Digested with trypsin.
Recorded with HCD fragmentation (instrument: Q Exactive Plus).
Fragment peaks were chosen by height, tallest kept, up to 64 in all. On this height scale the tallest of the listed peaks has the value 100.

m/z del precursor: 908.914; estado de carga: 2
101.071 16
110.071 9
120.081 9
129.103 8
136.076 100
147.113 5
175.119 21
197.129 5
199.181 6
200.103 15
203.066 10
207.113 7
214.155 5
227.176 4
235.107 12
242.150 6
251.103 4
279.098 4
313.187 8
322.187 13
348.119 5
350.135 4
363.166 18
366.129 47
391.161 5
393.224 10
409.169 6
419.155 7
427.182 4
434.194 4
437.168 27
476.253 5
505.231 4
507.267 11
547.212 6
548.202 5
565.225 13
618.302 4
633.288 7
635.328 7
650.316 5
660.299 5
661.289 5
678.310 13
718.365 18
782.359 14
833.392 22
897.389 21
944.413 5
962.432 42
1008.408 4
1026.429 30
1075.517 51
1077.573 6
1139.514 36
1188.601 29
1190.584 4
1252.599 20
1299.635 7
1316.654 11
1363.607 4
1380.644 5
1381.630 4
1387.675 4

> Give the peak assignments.
ion	m/z
immonium Q	101.07
immonium F	120.08
immonium Y	136.08
y1	175.12
internal LL-CO	199.18
internal AQ	200.10
b2	203.07
internal YA-CO	207.11
internal QL-CO	214.16
internal LL	227.18
internal YA	235.11
internal QL	242.15
internal DY-CO	251.10
internal DY	279.10
internal AQL	313.19
y2	322.19
b3-H2O	348.12
internal DYA	350.14
internal YAQ	363.17
b3	366.13
y3	393.22
a4	409.17
b4-H2O	419.16
b4	437.17
internal YAQL	476.25
y4	507.27
b5-H2O	547.21
b5-NH3	548.20
b5	565.23
y5-NH3	618.30
y5	635.33
a6	650.32
b6-H2O	660.30
b6	678.31
y6-CH4SO	718.37
y6	782.36
y7-CH4SO	833.39
y7	897.39
y8-CH4SO	962.43
y8	1026.43
y9-CH4SO	1075.52
y9	1139.51
y10-CH4SO	1188.60
y10	1252.60
y11-CH4SO	1316.65

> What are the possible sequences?
SDYAQLLEDM(+15.99)QNAFR, 0.99

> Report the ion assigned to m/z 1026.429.
The m/z 1026.429 peak is y8, meaning the last 8 residues (EDMQNAFR), charge 1+.

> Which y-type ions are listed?
y1, y2, y3, y4, y5, y6, y7, y8, y9 and y10.

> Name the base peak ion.
Peak at m/z 136.076, assigned immonium Y: the immonium ion of tyrosine.